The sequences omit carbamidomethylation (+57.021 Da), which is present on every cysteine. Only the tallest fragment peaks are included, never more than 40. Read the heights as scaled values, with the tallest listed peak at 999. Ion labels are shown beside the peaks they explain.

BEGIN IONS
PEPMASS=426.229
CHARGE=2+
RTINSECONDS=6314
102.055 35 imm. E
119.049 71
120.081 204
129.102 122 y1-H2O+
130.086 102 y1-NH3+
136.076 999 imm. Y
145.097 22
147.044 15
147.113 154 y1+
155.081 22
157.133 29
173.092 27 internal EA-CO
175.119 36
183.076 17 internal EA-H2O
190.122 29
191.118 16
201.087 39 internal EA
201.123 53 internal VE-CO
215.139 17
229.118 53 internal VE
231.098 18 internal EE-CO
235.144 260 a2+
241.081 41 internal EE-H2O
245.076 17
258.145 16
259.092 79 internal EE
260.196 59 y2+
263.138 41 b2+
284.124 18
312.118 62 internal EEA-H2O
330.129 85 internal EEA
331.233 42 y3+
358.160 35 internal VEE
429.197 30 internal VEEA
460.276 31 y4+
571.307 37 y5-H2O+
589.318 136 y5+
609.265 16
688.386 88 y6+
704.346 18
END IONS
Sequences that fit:
  YVEEAIK: 99%
PTMs: none
Elemental formula: C39H62N8O13
Monoisotopic mass: 850.4436 Da
Matched intensity: 83%
Backbone bonds with an ion: 6 of 6

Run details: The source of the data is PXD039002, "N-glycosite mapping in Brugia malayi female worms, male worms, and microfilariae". The sample comes from Brugia malayi. Experimental condition: material: whole worms; time: adult male; treatment: PNGase F deglycosylation in 18O water; extract: total tryptic peptides (no enrichment). Digest: trypsin. Data acquired on Q Exactive.